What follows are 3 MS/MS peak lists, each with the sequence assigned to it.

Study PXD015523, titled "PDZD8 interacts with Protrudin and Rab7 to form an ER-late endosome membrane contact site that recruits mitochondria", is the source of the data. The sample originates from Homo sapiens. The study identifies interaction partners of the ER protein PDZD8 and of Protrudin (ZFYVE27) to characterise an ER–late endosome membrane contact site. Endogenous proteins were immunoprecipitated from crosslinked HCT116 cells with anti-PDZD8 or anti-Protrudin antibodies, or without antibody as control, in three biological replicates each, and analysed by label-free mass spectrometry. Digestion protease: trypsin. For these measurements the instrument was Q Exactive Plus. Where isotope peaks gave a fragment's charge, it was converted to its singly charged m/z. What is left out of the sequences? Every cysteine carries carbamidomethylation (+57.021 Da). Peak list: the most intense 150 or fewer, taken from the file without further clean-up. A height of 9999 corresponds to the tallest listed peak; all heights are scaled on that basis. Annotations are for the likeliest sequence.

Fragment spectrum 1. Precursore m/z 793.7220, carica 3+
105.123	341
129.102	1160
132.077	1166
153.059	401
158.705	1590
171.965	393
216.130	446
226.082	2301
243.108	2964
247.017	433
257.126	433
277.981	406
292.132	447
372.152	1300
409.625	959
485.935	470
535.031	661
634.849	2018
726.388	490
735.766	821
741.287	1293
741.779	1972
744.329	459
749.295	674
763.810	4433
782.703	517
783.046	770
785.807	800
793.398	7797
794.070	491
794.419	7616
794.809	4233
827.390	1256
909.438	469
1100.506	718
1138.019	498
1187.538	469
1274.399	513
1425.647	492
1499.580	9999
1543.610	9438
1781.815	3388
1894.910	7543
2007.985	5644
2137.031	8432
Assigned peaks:
- 827.390: y14++
- 1781.815: y15
- 1894.910: y16
- 2007.985: y17
- 2137.031: y18
- 243.108: b2
- 372.152: b3
- 726.388: b6
- 129.102: y1-H2O
- 226.082: b2-NH3
Possible identities:
- NQELLQSQLTEKDSMIENMK - 90%
Precursor mass error: -0.7 ppm | Intensity explained: 35% | Cleavages seen: 5 of 19 | Neutral mass: 2378.144 Da

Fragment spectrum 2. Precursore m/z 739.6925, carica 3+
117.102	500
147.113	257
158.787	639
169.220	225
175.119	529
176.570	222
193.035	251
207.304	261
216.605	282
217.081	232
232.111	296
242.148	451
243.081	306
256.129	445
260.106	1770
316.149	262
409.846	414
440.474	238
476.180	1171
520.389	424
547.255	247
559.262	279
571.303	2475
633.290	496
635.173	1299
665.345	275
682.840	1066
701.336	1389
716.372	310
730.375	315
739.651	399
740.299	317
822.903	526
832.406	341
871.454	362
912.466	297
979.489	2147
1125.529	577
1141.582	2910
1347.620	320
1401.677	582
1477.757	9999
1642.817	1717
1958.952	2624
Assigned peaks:
- 175.119: y1
- 1141.582: y10
- 571.303: y10++
- 1401.677: y12
- 701.336: y12++
- 1642.817: y14
- 871.454: y15++
- 979.489: y17++
- 260.106: b2
- 476.180: b4
- 232.111: a2
- 316.149: internal-SEV
Possible identities:
- VCSEVLQMEPDNVNALKDR - 90%
Precursor mass error: -0.4 ppm | Intensity explained: 39% | Cleavages seen: 6 of 18 | Neutral mass: 2216.056 Da

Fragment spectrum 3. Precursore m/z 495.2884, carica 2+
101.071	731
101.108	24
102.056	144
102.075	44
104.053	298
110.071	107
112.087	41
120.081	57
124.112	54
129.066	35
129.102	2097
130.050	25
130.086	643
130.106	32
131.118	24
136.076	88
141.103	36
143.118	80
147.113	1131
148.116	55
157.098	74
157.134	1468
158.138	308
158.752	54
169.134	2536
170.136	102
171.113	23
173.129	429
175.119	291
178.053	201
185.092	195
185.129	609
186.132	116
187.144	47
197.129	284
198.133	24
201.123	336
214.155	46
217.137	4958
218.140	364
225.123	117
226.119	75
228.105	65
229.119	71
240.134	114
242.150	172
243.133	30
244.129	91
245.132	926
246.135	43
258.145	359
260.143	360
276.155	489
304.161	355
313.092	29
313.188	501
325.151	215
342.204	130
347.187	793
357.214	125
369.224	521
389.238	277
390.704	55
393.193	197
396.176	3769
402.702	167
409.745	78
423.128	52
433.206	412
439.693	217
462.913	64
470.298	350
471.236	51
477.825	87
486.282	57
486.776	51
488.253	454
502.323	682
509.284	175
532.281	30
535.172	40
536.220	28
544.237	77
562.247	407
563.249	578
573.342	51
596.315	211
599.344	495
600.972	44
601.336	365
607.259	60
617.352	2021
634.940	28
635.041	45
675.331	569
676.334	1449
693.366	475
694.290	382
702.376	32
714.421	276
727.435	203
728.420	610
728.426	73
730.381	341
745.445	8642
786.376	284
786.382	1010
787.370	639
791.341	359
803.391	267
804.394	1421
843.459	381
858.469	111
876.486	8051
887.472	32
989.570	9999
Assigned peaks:
- 147.113: y1
- 276.155: y2
- 389.238: y3
- 502.323: y4
- 617.352: y5
- 745.445: y6
- 876.486: y7
- 245.132: b2
- 488.253: b4
- 601.336: b5
- 714.421: b6
- 843.459: b7
- 129.102: y1-H2O
- 130.086: y1-NH3
- 258.145: y2-H2O
- 599.344: y5-H2O
- 727.435: y6-H2O
- 728.420: y6-NH3
- 858.469: y7-H2O
- 217.137: a2
- 573.342: a5
- 486.282: prec-H2O++
- 486.776: prec-NH3++
- 989.570: prec
- 201.123: internal-DI-CO
- 225.123: internal-LE-H2O
- 229.119: internal-DI
- 243.133: internal-LE
- 244.129: internal-KD
- 260.143: internal-MK
- 342.204: internal-DIL
- 357.214: internal-KDI
- 470.298: internal-KDIL
- 101.108: imm(K)
- 102.056: imm(E)
- 104.053: imm(M)
- 130.106: y1-H2O iso1
- 148.116: y1 iso1
- 218.140: a2 iso1
- 246.135: b2 iso1
Possible identities:
- IMKDILEK - 99%
Precursor mass error: -0.5 ppm | Intensity explained: 65% | Cleavages seen: 7 of 7 | Neutral mass: 988.562 Da